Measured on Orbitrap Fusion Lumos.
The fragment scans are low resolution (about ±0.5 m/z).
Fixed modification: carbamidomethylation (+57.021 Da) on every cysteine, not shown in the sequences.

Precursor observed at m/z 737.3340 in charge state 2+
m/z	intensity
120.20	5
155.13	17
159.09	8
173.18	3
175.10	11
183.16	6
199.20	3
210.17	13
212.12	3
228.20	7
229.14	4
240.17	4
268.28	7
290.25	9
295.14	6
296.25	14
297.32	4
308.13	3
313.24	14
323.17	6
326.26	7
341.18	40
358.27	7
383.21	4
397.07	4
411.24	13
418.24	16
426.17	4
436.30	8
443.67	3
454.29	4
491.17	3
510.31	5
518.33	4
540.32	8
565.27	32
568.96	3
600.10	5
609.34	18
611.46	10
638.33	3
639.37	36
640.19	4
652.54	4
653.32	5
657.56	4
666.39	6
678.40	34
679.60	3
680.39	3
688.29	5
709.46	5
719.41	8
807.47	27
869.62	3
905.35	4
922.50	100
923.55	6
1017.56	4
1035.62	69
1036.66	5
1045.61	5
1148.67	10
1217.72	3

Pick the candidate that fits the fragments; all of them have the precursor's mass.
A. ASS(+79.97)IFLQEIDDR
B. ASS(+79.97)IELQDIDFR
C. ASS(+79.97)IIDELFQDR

C fits best. Matched b and y ions stand at 7 for A, 7 for B and 12 for C.

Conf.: 99%
Assignments: y1 +R 175.10 | y2 +D 290.25 | y3 +Q 418.24 | y4 +F 565.27 | y5 +L 678.40 | y6 +E 807.47 | y7 +D 922.50 | y8 +I 1035.62 | y8^2 518.33 | y9 +I 1148.67 | b2 +AS 159.09 | b3 +S(+79.97) 326.26 | y8-H2O 1017.56 | y10-H3PO4 1217.72 | y10-H3PO4^2 609.34 | b3-H3PO4 228.20 | b3-H2O 308.13 | b4-H3PO4 341.18 | b5-H3PO4 454.29 | a4 411.24 | a6 639.37 | Imm-F 120.20 | y7+i 923.55 | y8+i 1036.66